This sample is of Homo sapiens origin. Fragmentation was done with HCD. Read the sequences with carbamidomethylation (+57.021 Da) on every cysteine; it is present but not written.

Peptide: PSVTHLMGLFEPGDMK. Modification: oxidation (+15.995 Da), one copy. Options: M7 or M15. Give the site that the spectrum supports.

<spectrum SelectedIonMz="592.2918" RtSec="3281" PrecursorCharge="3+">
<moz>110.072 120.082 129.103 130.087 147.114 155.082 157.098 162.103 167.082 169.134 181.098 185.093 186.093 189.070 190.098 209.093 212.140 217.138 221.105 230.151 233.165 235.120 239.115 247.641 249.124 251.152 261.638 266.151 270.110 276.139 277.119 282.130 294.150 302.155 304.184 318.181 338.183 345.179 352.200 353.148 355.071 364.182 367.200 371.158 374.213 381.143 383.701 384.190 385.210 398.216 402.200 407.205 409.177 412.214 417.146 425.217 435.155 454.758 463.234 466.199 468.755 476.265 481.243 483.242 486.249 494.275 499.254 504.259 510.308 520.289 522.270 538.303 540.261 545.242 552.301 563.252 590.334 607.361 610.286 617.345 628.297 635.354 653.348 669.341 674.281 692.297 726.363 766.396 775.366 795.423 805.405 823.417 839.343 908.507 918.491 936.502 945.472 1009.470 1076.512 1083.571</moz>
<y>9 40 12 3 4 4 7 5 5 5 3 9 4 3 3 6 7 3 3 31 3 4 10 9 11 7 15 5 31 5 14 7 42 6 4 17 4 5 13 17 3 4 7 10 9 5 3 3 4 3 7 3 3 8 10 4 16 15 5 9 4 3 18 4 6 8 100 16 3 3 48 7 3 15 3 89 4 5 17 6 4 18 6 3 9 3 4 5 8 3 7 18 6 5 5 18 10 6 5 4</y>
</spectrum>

A fit to y2 at 294.150, y5 at 563.252 and b9 at 936.502 is obtained with M15 and not with M7. The modified residue is M15: PSVTHLMGLFEPGDM(ox)K.

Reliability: firm
Ions assigned:
- y5-CH4SO, 499.254
- y5, 563.252
- b5, 522.270
- y2, 294.150
- imm F, 120.082
- PGD internal, 270.110
- y2-CH4SO, 230.151
- b9, 936.502
- b8, 823.417
- b6, 635.354
- b6^2, 318.181
- b5-H2O, 504.259
- b5^2, 261.638
- y5-H2O, 545.242
- y2-NH3, 277.119
- THL internal, 352.200
- y1-H2O, 129.103
- y9-CH4SO, 945.472
- TH internal, 239.115
- PGDM(ox) internal, 417.146
- imm H, 110.072
- y4, 466.199
- y6-H2O, 674.281
- b2, 185.093
- a5, 494.275
- y7-CH4SO, 775.366
- b8^2, 412.214
- y5^2, 282.130
- y4-CH4SO, 402.200
- HL internal, 251.152
- b8-H2O, 805.405
- b4-H2O, 367.200
- a2, 157.098
- LMG internal, 302.155
- b6-H2O, 617.345
- y9, 1009.470
- y2-H2O, 276.139
- a9, 908.507
- b7, 766.396
- y10-CH4SO, 1076.512
- y3-CH4SO, 345.179
- b9-H2O, 918.491
- b2-H2O, 167.082
- a6, 607.361
- b3-H2O, 266.151
- SVTH internal, 425.217
- b10, 1083.571
- y1, 147.114
- VTH internal, 338.183
- b9^2, 468.755
- THLM internal, 483.242
- b4, 385.210
- PG internal, 155.082
- y6-CH4SO, 628.297
- y3, 409.177
- TH-H2O internal, 221.105
- y6, 692.297
- b7^2, 383.701
- y1-NH3, 130.087
- a8, 795.423
- MG internal, 189.070